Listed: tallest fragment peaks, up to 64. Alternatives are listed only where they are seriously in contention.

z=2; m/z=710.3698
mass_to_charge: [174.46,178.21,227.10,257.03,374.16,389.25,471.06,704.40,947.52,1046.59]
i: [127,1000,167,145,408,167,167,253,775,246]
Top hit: [Acetyl]-TTEVGSVSEVK[GG]K (fair) or [Acetyl]-TTEVGSVSEVKK[GG] (speculative)
Species: Homo sapiens
Peak annotations under the best match:
* 227.10 = b2-H2O
* 374.16 = b3
* 389.25 = y2
* 704.40 = y5
* 947.52 = y8
* 1046.59 = y9

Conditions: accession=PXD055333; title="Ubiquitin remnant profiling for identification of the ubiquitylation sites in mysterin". Source organism: Homo sapiens. Sample details: strain: HEK293T; material: cells; genotype: mysterin ATPase mutant (K2426A/K2775A) overexpression; extract: K-ε-GG ubiquitin remnant peptide enrichment. The enzyme used for digestion was trypsin. Note that the data were acquired on Orbitrap Fusion Lumos with HCD fragmentation.